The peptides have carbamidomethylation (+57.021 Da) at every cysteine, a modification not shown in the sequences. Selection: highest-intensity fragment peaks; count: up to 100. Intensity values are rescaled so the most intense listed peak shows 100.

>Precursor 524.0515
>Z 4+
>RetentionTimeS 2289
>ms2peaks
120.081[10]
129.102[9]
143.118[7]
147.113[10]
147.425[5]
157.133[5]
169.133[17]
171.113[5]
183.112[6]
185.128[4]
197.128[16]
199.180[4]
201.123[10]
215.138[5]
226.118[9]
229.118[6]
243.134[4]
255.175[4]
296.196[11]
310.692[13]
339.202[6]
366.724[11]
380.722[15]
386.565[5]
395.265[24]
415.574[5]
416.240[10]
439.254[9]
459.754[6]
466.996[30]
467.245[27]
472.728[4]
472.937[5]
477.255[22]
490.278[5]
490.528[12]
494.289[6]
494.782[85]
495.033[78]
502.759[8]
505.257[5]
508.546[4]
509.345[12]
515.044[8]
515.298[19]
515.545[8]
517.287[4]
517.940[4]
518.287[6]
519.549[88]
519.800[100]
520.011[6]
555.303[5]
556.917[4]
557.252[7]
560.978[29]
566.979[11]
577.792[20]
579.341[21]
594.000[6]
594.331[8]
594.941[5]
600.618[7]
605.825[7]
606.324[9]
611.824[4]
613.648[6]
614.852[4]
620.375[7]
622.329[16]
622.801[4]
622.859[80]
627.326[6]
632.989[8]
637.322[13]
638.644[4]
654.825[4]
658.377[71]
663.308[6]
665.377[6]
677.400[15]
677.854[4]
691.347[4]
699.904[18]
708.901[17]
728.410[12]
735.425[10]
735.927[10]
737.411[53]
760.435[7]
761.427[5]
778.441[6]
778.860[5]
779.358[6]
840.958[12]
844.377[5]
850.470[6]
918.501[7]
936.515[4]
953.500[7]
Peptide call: VPVVPQGTASLGFSRIHSLK (confident, 99%)
Modified residues: none | Chemical formula: C95H157N27O26 | Calculated monoisotopic mass: 2092.1793 Da | Mass error: -1.2 ppm | Share of listed intensity explained: 49% | Cleavages seen: 11 of 19 | Precursor neutral mass: 2092.177 Da | Stretches of unproven order: P5-Q6, L11-G12, F13-L19
Fragment ions: immonium F 120.081; y1-H2O+ 129.102; int LG-CO 143.118; y1+ 147.113; a2+ 169.133; int LG 171.113; int SL-H2O 183.112; b2+ 197.128; int SL 201.123; int PQ 226.118; b3+ 296.196; y10+++ 386.565; b4+ 395.265; y11+++ 415.574; y12+++ 439.254; y13+++ 472.937; y8++ 494.289; precursor-H2O++++ 519.549; precursor-NH3++++ 519.800; y16+++ 566.979; y10++ 579.341; b6+ 620.375; y11++ 622.859; y12++ 658.377; y19+++ 665.377; b7+ 677.400; y13++ 708.901; y14-H2O++ 728.410; y14++ 737.411; b8-H2O+ 760.435; b8+ 778.441; y16-H2O++ 840.958; b10-H2O+ 918.501; b10+ 936.515

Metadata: Recorded for this sample: run type: standard. The data were collected using HCD fragmentation. Material: synthetic peptides.